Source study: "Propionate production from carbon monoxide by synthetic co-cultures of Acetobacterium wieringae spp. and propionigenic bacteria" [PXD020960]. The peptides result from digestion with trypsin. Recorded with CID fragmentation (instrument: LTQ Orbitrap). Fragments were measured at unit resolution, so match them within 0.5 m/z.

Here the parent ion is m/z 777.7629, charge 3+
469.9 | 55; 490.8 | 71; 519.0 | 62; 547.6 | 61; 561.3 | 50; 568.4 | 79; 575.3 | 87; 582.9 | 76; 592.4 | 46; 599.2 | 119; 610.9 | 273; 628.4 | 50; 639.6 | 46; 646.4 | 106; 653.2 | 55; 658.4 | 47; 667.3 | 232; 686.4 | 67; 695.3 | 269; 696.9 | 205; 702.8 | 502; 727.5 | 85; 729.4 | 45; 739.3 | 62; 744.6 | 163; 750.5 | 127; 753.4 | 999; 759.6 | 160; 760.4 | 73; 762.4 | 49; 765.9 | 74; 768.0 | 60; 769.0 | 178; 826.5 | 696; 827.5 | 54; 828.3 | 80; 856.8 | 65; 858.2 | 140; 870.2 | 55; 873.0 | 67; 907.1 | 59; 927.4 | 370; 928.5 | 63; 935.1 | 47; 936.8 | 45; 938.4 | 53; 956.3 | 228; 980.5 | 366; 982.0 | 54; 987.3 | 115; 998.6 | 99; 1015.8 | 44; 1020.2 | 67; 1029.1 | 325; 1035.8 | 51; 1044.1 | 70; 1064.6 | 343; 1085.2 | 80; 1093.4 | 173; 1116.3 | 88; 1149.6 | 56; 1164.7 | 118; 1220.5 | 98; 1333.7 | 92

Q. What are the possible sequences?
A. FVSNKVDM[Oxidation]VLAIATPAAQAIAGK (confident, 99%)

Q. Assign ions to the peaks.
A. 729.4 y8 | 826.5 y9 | 927.4 y10 | 998.6 y11 | 1149.6 b10 | 575.3 b10++ | 1220.5 b11 | 610.9 b11++ | 1333.7 b12 | 667.3 b12++ | 702.8 b13++ | 753.4 b14++ | 873.0 b17++ | 1029.1 b20++ | 1064.6 b21++ | 1093.4 b22++ | 1164.7 y13-H2O | 744.6 b14-H2O++ | 827.5 y9 iso1 | 928.5 y10 iso1

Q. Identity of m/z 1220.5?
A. m/z 1220.5: b11, the first 11 residues (FVSNKVDMVLA), charge 1+.

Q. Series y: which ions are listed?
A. y8, y9, y10 and y11.